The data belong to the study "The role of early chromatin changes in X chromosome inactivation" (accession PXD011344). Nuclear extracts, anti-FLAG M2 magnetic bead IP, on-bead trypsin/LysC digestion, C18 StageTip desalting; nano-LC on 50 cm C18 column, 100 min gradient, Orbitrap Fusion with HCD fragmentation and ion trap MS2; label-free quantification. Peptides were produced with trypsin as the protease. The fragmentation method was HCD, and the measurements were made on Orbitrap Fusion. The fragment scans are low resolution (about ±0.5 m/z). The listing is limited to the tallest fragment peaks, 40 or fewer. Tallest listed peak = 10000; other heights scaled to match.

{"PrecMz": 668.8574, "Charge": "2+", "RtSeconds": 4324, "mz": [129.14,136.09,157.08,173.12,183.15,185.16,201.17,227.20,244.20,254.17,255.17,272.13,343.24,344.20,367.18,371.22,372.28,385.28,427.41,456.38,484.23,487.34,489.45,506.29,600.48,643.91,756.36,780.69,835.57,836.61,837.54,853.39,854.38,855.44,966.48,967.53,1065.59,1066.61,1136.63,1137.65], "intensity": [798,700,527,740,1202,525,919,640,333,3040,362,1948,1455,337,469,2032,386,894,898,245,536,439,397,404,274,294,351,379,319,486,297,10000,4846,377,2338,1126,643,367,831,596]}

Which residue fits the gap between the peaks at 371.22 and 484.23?
The spacing comes out at 113.01. That corresponds to leucine or isoleucine (L/I), residue mass 113.08.

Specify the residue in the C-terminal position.
R (arginine).

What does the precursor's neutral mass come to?
Subtract 1.00728 from the m/z and multiply the result by 2: 1335.700 Da.

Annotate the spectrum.
136.09 Imm-Y, 157.08 y1-H2O, 173.12 a2, 183.15 b2-H2O, 201.17 b2, 244.20 a3, 254.17 b3-H2O, 272.13 b3, 343.24 a4, 371.22 b4, 372.28 b4 M+1, 427.41 y7++, 456.38 a5, 484.23 b5, 506.29 y4, 756.36 y6, 853.39 y7, 854.38 y7 M+1, 966.48 y8, 967.53 y8 M+1, 1065.59 y9, 1066.61 y9 M+1, 1136.63 y10, 1137.65 y10 M+1

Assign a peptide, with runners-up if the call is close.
{"VTAVIPCFPYAR": "98%"}

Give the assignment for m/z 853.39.
m/z 853.39 is assigned as y7, that is, the last 7 residues (PCFPYAR), charge 1+.